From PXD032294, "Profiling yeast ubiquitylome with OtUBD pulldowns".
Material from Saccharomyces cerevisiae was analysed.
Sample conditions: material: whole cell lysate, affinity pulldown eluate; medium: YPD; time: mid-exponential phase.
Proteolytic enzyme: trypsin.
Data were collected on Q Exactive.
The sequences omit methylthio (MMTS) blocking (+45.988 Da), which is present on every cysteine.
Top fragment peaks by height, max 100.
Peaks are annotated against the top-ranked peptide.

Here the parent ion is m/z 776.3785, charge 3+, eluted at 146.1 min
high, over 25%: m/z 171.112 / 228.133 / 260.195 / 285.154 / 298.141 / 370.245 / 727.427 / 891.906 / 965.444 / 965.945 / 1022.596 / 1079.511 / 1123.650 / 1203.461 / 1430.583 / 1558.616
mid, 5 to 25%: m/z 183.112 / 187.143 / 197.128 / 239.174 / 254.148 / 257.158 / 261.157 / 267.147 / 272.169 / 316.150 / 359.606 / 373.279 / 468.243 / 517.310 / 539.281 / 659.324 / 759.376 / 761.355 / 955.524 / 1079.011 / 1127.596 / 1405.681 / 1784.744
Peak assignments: 260.195 y2+, 373.279 y3+, 187.143 y3++, 727.427 y6+, 1127.596 y9+, 1405.681 y11+, 891.906 y14++, 965.444 y15++, 1079.011 y18++, 171.112 b2+, 228.133 b3+, 285.154 b4+, 267.147 b4-H2O+, 257.158 a4+, 261.157 int. IF, 468.243 int. PQEI, 965.945 y15++ isotope, 1079.511 y18++ isotope
Suggested sequence: GIGGIFFDDYDERDPQEILK
Probability correct: 0.99
PTMs: none | Chemical formula: C105H155N25O35 | Calculated mass: 2326.1117 Da | Taxon: Saccharomyces cerevisiae | Measured neutral mass: 2326.114 Da